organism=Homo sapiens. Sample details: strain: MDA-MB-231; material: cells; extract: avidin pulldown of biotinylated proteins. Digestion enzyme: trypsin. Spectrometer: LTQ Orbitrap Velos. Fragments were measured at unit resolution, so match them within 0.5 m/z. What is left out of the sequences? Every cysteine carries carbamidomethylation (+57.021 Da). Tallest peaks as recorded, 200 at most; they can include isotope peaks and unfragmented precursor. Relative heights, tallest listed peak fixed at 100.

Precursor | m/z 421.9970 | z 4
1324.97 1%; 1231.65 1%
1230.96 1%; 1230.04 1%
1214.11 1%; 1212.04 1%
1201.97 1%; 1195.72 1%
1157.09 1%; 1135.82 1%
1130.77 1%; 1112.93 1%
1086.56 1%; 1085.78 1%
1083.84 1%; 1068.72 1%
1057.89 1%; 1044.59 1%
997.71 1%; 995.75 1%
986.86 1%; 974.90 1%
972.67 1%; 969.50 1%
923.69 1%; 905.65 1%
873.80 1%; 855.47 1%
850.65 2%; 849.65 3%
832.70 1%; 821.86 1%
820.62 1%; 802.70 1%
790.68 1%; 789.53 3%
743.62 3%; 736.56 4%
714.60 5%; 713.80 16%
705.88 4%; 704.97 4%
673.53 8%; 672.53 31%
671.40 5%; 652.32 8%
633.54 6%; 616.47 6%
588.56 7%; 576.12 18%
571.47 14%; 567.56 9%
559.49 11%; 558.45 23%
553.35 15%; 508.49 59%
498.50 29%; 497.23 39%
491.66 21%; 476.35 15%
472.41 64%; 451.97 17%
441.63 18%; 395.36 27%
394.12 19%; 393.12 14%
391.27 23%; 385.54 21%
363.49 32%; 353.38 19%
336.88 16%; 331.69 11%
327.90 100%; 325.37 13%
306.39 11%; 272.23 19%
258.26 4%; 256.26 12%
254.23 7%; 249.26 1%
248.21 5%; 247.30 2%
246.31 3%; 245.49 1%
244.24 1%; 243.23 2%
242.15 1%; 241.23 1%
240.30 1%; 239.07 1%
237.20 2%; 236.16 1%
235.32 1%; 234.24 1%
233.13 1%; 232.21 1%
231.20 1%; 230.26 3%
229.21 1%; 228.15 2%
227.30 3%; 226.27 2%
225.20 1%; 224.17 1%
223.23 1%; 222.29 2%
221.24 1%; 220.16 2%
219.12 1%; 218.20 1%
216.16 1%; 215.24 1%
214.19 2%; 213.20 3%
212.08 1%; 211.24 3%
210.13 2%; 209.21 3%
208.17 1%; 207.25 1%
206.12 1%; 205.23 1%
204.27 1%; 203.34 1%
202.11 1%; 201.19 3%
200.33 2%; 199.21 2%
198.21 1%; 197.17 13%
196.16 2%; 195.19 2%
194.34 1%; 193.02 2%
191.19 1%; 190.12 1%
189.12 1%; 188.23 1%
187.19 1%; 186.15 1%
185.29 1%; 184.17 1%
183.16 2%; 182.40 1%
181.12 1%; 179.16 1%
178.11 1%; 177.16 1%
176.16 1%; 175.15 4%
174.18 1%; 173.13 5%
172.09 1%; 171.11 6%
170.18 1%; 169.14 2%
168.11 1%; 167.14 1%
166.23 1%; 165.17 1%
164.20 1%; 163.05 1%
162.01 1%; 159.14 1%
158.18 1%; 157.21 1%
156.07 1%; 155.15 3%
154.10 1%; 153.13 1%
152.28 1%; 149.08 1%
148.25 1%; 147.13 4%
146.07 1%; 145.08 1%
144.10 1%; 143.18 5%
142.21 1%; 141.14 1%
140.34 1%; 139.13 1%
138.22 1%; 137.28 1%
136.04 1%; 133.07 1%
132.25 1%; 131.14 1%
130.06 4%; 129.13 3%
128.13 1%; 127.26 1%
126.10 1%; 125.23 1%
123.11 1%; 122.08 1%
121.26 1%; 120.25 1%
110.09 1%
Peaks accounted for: {"175.15": "y1 +R", "672.53": "y6", "336.88": "y6^2+", "393.12": "y7^2+ +I", "616.47": "y11^2+", "385.54": "b7^2+", "498.50": "b9-H2O^2+", "673.53": "y6 isotope"}
Potential peptides:
1. IQVIDISMILAEAIR - fairly high, 85%
2. anything else - very low, 15%
Modified residues: none | Molecular formula: C75H133N19O22S | Monoisotopic mass: 1683.9593 Da | Precursor mass error: -0.3 ppm | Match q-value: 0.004 | Order not shown by the fragments: I1-I4, D5-S7, L10-I14